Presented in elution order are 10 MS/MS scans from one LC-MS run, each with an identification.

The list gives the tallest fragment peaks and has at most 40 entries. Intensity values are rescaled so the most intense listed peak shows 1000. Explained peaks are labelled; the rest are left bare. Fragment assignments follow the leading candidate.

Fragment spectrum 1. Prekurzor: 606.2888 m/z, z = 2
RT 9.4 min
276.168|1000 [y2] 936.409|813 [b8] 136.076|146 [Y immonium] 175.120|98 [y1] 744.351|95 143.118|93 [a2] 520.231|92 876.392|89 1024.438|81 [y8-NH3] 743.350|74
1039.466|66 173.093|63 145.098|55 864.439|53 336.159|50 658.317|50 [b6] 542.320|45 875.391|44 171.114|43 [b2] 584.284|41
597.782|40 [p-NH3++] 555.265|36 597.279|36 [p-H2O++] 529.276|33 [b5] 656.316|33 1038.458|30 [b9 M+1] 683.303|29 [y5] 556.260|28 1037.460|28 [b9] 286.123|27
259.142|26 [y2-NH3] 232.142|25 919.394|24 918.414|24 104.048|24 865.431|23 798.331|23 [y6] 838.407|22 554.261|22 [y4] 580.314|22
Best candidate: AVSRDEYDTR
Estimated probability: 0.99
Intensity explained: 71% | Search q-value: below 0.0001
Likely interfering peptide: TAYMSTHQDR [z=2] - b2 173.09, b3 336.16, y4 555.27, y5 656.32, y6 743.35

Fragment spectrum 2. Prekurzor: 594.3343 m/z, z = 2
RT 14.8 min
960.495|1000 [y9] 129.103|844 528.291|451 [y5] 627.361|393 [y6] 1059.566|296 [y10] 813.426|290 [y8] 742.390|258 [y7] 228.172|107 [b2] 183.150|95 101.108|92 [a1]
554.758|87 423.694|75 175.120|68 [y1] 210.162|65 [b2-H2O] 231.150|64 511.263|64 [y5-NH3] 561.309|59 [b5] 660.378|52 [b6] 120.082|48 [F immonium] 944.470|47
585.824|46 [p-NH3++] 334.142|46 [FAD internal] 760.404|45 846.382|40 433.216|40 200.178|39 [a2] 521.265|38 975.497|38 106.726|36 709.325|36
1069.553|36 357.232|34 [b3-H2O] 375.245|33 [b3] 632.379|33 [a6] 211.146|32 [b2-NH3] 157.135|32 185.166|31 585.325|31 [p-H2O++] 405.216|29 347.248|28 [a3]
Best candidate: KVFADVPAGQR
Estimated probability: 0.99
Intensity explained: 69% | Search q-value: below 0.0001

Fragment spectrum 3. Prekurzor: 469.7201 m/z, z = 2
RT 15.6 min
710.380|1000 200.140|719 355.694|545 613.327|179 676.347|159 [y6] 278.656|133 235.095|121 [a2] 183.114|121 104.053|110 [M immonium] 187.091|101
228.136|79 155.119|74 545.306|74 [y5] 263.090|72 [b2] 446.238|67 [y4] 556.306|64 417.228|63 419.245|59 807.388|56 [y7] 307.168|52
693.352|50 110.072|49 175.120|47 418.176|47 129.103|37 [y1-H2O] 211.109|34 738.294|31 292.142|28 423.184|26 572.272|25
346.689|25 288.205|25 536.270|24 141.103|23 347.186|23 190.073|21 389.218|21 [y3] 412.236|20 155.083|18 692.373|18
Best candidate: MMMVGNQK
Estimated probability: 0.99
Intensity explained: 16% | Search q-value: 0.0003
Likely interfering peptide: NLPGHMLR [z=2] - y1 175.12, b2 228.14, y2 288.21, y3 419.25, y4 556.31, y5 613.33, y6 710.38

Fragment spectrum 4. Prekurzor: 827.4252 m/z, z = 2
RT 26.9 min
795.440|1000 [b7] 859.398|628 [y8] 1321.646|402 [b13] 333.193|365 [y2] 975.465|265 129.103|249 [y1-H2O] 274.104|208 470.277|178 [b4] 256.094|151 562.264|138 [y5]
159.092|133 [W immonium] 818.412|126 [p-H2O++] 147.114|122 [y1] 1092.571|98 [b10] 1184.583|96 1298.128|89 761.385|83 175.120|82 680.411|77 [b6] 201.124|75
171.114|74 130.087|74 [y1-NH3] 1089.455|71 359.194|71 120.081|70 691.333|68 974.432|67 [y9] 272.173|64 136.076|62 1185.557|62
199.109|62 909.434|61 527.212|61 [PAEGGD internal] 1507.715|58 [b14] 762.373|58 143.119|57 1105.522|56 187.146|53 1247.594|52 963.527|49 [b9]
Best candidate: REALPIDPAEGGDWK
Estimated probability: 0.99
Intensity explained: 66% | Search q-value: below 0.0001

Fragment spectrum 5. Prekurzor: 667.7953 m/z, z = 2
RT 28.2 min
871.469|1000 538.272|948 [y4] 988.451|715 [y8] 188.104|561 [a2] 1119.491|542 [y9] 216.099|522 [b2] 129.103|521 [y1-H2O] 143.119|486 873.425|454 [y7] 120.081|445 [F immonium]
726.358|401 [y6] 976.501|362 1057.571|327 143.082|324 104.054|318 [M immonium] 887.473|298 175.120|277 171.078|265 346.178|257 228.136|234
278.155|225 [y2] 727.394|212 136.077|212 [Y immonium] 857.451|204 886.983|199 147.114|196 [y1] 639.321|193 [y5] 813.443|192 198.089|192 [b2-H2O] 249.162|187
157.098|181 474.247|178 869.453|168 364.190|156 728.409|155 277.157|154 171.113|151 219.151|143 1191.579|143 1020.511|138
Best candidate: NTMDFSTPYMK
Estimated probability: 0.99
Intensity explained: 50% | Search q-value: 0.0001

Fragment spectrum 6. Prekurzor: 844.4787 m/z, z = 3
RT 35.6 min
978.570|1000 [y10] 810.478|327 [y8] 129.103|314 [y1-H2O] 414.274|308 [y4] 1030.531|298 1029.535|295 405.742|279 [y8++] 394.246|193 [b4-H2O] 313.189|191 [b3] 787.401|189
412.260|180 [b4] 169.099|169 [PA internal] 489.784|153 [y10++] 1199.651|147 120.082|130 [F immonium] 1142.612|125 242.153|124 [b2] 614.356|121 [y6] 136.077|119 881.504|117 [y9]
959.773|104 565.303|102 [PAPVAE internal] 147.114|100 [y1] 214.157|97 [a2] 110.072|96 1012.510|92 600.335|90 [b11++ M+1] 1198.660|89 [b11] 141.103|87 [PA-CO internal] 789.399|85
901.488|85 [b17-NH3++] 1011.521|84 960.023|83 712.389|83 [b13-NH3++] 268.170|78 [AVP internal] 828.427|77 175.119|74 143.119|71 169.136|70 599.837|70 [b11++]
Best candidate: QLAVPFKGEEVIEIPAPVAEPAVK
Estimated probability: 0.90
Intensity explained: 69% | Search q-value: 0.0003

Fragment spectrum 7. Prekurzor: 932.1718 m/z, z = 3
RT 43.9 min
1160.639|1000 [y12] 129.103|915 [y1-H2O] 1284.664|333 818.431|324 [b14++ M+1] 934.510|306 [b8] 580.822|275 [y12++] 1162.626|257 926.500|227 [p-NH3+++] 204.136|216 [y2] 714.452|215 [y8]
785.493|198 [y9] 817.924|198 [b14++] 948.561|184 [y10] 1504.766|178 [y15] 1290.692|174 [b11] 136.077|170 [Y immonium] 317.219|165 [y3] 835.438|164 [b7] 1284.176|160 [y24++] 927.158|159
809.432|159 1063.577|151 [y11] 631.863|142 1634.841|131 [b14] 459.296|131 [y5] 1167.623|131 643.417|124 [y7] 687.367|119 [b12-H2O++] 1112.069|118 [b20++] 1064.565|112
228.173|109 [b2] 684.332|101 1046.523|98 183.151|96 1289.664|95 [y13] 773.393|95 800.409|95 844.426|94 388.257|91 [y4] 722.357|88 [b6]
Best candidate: KVAYMELVKEVTNEPDYAAALAALGK
Estimated probability: 0.99
Intensity explained: 77% | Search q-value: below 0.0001

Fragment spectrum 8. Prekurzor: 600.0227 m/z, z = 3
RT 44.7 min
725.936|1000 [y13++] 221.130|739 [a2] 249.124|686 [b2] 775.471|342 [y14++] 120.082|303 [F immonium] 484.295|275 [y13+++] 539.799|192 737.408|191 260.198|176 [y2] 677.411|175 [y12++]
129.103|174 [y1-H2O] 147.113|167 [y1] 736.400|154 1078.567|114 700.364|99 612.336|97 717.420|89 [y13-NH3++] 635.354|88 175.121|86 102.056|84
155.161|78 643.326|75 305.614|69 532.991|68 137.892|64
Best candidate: TFVPPLRDLTLGDLLK
Estimated probability: 0.90
Intensity explained: 74% | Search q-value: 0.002

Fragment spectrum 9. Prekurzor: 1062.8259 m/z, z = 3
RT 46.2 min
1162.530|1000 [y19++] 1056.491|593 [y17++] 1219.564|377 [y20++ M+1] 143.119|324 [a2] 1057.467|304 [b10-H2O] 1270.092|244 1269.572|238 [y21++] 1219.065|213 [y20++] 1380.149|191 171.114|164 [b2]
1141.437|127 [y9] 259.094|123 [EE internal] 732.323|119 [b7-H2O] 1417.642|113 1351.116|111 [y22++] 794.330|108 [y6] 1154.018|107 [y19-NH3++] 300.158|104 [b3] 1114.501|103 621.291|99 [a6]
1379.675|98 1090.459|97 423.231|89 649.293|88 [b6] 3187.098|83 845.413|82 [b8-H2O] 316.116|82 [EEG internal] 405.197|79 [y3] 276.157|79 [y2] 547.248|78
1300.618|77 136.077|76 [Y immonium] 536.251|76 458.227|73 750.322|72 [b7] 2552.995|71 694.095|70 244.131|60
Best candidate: GIEEGYTLPDPIEENIFKMTDEEMEEK
Estimated probability: 0.90
Intensity explained: 75% | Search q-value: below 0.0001

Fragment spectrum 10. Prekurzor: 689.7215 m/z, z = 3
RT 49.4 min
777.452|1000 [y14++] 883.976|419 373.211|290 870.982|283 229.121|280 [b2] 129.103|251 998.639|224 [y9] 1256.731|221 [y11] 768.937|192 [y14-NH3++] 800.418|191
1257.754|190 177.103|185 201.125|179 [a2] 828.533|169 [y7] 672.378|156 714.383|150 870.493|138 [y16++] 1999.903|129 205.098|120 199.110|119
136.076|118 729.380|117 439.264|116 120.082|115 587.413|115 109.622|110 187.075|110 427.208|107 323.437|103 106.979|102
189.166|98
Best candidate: IDVGEPTVEEAVEILKGLR
Estimated probability: 0.90
Intensity explained: 39% | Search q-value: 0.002

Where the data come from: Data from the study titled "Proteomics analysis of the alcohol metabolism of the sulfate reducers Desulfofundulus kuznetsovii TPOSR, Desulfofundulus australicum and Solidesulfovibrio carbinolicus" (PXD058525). Recorded for this sample: material: cells; genotype: wild type; treatment: electron donor: methanol; dose: 20 mM; medium: sulfate basal medium with cobalt and vitamin B12; time: mid-exponential phase. The digest was prepared with trypsin. Spectra were recorded on Orbitrap Exploris 480 using HCD fragmentation.